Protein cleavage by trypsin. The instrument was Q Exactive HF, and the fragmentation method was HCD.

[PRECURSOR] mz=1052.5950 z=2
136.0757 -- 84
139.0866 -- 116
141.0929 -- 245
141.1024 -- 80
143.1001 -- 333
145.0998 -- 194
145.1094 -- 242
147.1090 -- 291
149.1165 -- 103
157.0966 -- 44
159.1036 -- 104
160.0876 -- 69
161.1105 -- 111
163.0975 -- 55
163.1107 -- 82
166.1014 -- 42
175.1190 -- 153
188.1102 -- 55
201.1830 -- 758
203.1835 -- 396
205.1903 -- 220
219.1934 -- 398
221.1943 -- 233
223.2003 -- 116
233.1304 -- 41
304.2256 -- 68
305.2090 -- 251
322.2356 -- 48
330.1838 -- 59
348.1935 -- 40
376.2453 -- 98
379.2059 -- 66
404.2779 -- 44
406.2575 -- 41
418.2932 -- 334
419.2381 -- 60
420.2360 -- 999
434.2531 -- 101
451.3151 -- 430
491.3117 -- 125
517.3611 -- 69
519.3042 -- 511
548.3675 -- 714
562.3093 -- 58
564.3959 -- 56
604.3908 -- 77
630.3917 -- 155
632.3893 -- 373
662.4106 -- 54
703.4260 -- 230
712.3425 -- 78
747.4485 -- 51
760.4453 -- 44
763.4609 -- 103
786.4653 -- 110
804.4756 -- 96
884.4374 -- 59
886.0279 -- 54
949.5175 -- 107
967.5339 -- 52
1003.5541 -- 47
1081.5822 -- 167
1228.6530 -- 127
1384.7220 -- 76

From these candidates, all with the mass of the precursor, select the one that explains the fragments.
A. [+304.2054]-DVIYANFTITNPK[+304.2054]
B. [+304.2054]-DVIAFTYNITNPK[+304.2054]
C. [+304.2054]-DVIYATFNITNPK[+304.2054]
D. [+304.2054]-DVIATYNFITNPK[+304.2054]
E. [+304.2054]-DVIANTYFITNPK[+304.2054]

Candidate D.

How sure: 0.99
Peak labels: b1 (420.2360) | y2 (548.3675) | b2 (519.3042) | y1 (451.3151) | b3 (632.3893) | whole tag (305.2090) | b4 (703.4260) | b7 (1081.5822) | b8 (1228.6530) | a2 (491.3117) | b5-H2O (786.4653) | b6-H2O (949.5175) | y4 (763.4609) | b5 (804.4756) | imm(Y) (136.0757) | a3 (604.3908) | y9-NH3 (1384.7220) | y3 (662.4106) | b6 (967.5339)